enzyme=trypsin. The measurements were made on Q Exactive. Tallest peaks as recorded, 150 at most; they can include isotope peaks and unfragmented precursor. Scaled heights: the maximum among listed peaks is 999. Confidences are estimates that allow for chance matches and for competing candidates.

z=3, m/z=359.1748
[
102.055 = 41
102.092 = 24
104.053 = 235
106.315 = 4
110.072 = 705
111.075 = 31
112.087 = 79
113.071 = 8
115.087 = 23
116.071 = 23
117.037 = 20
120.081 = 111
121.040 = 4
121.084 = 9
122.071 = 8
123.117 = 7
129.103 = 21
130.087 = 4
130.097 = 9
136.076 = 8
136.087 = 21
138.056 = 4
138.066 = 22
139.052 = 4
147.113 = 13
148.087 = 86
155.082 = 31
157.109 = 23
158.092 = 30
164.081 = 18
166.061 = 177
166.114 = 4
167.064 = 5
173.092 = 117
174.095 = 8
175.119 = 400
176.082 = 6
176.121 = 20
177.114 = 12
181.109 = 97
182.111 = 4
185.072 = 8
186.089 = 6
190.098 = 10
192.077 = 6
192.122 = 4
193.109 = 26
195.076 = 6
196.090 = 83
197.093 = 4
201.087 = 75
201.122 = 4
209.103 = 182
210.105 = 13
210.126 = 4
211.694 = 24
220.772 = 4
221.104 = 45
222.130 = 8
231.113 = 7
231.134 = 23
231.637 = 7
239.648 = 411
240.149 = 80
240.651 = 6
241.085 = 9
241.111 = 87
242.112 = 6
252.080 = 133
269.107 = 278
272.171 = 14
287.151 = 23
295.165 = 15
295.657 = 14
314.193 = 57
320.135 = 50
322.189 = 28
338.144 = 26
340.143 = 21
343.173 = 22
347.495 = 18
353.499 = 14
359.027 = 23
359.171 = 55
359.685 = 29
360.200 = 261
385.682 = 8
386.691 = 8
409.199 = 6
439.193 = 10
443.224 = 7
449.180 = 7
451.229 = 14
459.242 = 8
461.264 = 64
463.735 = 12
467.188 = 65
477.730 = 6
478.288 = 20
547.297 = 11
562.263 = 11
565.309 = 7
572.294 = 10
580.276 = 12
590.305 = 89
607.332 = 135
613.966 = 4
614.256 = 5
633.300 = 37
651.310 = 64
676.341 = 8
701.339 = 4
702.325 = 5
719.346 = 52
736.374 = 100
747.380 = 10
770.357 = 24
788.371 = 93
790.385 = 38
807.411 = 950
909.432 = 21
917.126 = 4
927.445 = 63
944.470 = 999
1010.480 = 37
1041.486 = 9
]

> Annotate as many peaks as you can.
* 175.119 = y1 +R
* 166.114 = y2++ +R
* 478.288 = y3 +F
* 239.648 = y3++
* 607.332 = y4 +E
* 736.374 = y5 +E
* 807.411 = y6 +A
* 944.470 = y7 +H
* 269.107 = b2 +MH
* 340.143 = b3 +A
* 157.109 = y1-H2O
* 158.092 = y1-NH3
* 314.193 = y2-NH3
* 461.264 = y3-NH3
* 231.134 = y3-NH3++
* 590.305 = y4-NH3
* 295.165 = y4-H2O++
* 295.657 = y4-NH3++
* 719.346 = y5-NH3
* 790.385 = y6-NH3
* 927.445 = y7-NH3
* 463.735 = y7-H2O++
* 241.111 = a2
* 353.499 = precursor-NH3+++
* 173.092 = internal AE-CO
* 181.109 = internal HA-CO
* 201.087 = internal AE
* 209.103 = internal HA
* 320.135 = internal HAE-H2O
* 338.144 = internal HAE
* 467.188 = internal HAEE
* 562.263 = internal EEFR
* 102.055 = imm E
* 104.053 = imm M
* 110.072 = imm H
* 112.087 = imm R-NH3
* 120.081 = imm F
* 111.075 = imm H M+1
* 121.084 = imm F M+1
* 174.095 = internal AE-CO M+1
* 176.121 = y1 M+1
* 182.111 = internal HA-CO M+1
* 210.105 = internal HA M+1
* 231.637 = y3-NH3++ M+1
* 240.149 = y3++ M+1
* 240.651 = y3++ M+2
* 242.112 = a2 M+1

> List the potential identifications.
MHAEEFRR
Probability: 0.99

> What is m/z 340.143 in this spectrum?
m/z 340.143 is identified as b3, representing the first 3 residues (MHA), charge 1+.

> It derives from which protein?
UDP-N-acetylglucosamine 1-carboxyvinyltransferase 1 (murAA, P70965), residues 334 to 341.

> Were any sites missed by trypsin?
1, after R7.

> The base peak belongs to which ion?
The m/z 944.470 peak is y7, meaning the last 7 residues (HAEEFRR), charge 1+.